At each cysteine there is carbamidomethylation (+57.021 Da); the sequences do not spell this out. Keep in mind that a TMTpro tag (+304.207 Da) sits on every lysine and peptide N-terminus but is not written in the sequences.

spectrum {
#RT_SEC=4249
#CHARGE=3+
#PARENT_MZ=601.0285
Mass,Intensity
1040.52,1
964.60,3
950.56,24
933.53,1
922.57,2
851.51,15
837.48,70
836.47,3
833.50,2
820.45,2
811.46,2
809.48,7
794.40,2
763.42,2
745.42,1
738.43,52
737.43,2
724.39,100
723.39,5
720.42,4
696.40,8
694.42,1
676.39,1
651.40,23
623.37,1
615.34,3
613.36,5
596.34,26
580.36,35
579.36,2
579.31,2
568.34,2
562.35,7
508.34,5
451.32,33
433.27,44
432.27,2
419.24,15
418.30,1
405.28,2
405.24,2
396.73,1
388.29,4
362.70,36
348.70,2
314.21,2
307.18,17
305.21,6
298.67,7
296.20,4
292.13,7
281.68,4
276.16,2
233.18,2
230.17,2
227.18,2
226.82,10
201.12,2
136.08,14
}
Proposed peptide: QYQILISAEK (prob. 99%)
Modifications: only the fixed ones
Molecular formula: C70[13C]14H139N15[15N]4O23
Calculated mass: 1800.0642 Da
Precursor mass error: -0.3 ppm
Share of listed intensity explained: 79%
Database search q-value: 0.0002
Source protein: Cation efflux system protein, AcrB/AcrD/AcrF family protein (Bd2226, Q6ML00)
Protein's organism: Bdellovibrio bacteriovorus
Order not shown by the fragments: none
Ions assigned: 451.32 -> y1 +K | 580.36 -> y2 +E | 651.40 -> y3 +A | 738.43 -> y4 +S | 851.51 -> y5 +I | 964.60 -> y6 +L | 433.27 -> b1 +Q | 596.34 -> b2 +Y | 724.39 -> b3 +Q | 837.48 -> b4 +I | 950.56 -> b5 +L | 562.35 -> y2-H2O | 281.68 -> y2-H2O^2 | 720.42 -> y4-H2O | 833.50 -> y5-H2O | 676.39 -> y9-NH3^2 | 579.31 -> b2-NH3 | 820.45 -> b4-NH3 | 933.53 -> b5-NH3 | 405.28 -> a1 | 568.34 -> a2 | 696.40 -> a3 | 809.48 -> a4 | 922.57 -> a5 | 201.12 -> int(IS) | 227.18 -> int(IL) | 292.13 -> int(YQ) | 296.20 -> int(LIS-H2O) | 314.21 -> int(LIS) | 136.08 -> immonium Y | 305.21 -> intact tag

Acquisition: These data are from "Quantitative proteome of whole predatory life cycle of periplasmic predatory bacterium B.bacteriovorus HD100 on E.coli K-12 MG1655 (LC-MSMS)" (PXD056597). The sample was prepared from Bdellovibrio bacteriovorus HD100. Conditions of this sample: strain: HD100 and K-12 MG1655; material: cell pellet; genotype: wild type; medium: Ca/HEPES buffer. Proteins were digested with trypsin. Instrument for these spectra: Orbitrap Fusion Lumos.